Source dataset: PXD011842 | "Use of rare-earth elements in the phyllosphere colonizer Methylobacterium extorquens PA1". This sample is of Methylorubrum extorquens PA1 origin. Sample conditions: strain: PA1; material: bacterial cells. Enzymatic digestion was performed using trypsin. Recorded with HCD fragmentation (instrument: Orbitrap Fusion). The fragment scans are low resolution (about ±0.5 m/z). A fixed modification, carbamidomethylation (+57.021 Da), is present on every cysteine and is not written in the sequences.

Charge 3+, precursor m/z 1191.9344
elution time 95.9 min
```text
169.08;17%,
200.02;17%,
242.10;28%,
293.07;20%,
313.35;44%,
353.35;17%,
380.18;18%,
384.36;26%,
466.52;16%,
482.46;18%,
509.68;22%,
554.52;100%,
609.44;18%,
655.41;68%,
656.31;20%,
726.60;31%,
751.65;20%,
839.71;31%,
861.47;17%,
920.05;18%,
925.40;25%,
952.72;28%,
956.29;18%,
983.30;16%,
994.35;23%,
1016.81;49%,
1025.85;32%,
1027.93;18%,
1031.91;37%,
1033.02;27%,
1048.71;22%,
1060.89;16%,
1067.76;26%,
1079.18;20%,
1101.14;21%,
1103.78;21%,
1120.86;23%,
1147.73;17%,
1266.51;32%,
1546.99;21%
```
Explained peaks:
* 242.10 = b3
* 313.35 = b4
* 353.35 = b8^2+
* 384.36 = a5
* 509.68 = b6
* 554.52 = y5
* 655.41 = y6
* 656.31 = y6 M+1
* 726.60 = y7
* 839.71 = y8
* 952.72 = y9
* 956.29 = b21^2+
* 1016.81 = y19^2+
* 1147.73 = y22^2+ or y11-H2O
What it could be:
  AIGAVPVPTVM[+15.9949]NGGGFGPTGNDYYGNVLLATPQGPR, probability 90%
PTMs: oxidation on M11; Chemical formula: C159H245N43O49S; Mass error: +2.6 ppm; Backbone bonds with an ion: 11 of 35; Measured neutral mass: 3572.781 Da